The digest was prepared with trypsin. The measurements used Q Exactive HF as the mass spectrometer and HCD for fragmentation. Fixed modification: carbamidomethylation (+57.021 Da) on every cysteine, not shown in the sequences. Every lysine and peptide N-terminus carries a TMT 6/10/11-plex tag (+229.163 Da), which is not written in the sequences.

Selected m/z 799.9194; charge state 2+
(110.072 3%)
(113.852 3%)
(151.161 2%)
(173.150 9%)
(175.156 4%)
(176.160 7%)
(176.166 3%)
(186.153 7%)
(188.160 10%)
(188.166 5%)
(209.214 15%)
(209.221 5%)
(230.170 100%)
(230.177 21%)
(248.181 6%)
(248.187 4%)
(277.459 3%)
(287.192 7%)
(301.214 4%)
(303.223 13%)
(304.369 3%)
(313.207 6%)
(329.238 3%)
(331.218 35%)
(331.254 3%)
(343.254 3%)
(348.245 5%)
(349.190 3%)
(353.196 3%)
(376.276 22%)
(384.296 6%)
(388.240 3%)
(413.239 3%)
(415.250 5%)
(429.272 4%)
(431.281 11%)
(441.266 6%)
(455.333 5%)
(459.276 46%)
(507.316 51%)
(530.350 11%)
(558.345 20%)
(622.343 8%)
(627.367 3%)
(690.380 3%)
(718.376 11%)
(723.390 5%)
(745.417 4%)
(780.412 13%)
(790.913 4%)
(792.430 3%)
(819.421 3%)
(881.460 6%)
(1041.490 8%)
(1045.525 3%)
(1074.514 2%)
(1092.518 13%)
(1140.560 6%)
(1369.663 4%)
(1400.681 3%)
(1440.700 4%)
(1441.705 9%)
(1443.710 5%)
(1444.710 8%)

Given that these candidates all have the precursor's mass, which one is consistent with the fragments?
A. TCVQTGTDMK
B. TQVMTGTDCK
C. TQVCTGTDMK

The answer is TQVCTGTDMK, option C. Series b and y, matched ions: 10 for A, 6 for B and 14 for C.

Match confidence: high
Interpreted peaks: 230.170: whole tag; 303.223: a1; 331.218: b1; 376.276: y1; 431.281: a2; 441.266: b2-H2O; 459.276: b2; 507.316: y2; 530.350: a3; 558.345: b3; 622.343: y3; 690.380: a4; 718.376: b4; 723.390: y4; 780.412: y5; 790.913: parent-H2O++; 819.421: b5; 881.460: y6; 1041.490: y7; 1074.514: b8-H2O; 1092.518: b8; 1140.560: y8